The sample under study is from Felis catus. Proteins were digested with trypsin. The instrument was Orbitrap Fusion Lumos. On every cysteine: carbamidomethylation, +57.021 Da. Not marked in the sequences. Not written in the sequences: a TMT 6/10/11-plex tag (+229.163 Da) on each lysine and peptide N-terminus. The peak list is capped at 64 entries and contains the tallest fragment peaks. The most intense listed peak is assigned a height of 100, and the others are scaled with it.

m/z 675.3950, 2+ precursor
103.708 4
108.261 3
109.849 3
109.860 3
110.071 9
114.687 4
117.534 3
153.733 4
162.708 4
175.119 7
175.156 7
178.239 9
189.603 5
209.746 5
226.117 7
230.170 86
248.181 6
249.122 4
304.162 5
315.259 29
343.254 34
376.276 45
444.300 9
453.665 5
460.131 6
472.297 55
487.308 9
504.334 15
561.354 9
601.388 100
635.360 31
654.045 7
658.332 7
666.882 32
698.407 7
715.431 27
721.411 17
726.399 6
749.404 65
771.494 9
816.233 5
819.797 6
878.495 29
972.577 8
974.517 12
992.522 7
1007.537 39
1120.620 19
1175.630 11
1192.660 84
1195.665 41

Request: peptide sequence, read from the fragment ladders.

Taking the precursor at m/z 675.3950 with its charge of 2+, we get a neutral mass of 1348.775 Da.

y-ion ladder, read starting at the C-terminus, from H2O plus a proton (19.018):
y1 376.276: +357.258 = K(+229.16)
y2 504.334: +128.058 = Q
y3 601.388: +97.054 = P
y4 715.431: +114.043 = N
y5 878.495: +163.064 = Y
y6 1007.537: +129.042 = E
MH+ - last y ion: 342.25 = L/I with the terminal +229.16

From a start of one proton (1.007), the b ions read from the N-terminal end:
b1 343.254: +342.247 = L/I with the terminal +229.16
b2 472.297: +129.043 = E
b3 635.360: +163.063 = Y
b4 749.404: +114.044 = N
b6 974.517: +225.113 = a gap that fits P + Q (order open)
Going from the last b ion to the whole peptide (MH+ minus water): 357.26 = K(+229.16)

Peptide matched to the spectrum: IEYNPQK, computed mass 1348.776 Da. The ladders do not distinguish L from I.

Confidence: 99%
Interpreted peaks: 226.117: internal PQ, 230.170: tag ion, 315.259: a1, 343.254: b1, 376.276: y1, 444.300: a2, 472.297: b2, 487.308: y2-NH3, 504.334: y2, 601.388: y3, 635.360: b3, 666.882: parent-NH3^2, 698.407: y4-NH3, 715.431: y4, 721.411: a4, 749.404: b4, 878.495: y5, 974.517: b6, 1007.537: y6